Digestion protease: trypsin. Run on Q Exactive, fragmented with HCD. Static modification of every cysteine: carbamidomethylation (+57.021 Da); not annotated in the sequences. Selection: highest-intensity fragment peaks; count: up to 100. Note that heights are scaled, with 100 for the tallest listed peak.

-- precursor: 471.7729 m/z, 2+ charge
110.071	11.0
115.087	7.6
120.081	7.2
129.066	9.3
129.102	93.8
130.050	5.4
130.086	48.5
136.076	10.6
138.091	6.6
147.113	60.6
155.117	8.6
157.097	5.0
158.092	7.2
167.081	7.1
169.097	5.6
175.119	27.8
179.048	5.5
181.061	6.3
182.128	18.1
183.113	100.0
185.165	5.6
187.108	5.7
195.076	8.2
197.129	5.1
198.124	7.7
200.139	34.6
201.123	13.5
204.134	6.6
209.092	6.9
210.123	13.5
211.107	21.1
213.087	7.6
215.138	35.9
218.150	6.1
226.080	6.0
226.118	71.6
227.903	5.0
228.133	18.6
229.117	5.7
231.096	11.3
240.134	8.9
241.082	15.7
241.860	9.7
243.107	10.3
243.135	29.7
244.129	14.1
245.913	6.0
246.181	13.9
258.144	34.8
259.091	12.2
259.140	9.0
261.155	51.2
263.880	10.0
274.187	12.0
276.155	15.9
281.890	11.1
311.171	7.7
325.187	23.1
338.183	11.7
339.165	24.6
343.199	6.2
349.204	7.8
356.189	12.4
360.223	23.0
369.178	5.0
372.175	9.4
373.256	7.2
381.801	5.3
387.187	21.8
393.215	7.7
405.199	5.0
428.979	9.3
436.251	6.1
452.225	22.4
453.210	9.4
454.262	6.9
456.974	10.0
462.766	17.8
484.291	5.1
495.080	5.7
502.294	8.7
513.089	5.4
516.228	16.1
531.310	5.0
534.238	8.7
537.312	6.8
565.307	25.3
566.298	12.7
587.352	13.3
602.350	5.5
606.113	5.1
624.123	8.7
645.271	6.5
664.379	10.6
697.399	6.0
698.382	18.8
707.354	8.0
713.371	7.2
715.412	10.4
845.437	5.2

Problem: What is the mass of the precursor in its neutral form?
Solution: The m/z less the proton mass (1.00728), all multiplied by 2, is 941.531 Da.

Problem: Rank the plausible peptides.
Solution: QVVNQIGGK, probability 0.98

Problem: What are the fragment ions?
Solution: y1-H2O 129.102, y1 147.113, y3 261.155, y1-NH3 130.086, a2 200.139, b2-NH3 211.107, y7-NH3 698.382, b2 228.133, p-H2O(2+) 462.766, y3-NH3 244.129, b2-H2O 210.123, int(NQI) 356.189, b6-H2O 664.379, y7 715.412, y5 502.294, y2 204.134, y2-NH3 187.108

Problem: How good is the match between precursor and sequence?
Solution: theoretical_mz=471.7720; error=+1.9 ppm.

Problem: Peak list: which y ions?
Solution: y1, y2, y3, y5 and y7.

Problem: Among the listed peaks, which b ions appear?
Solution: b2.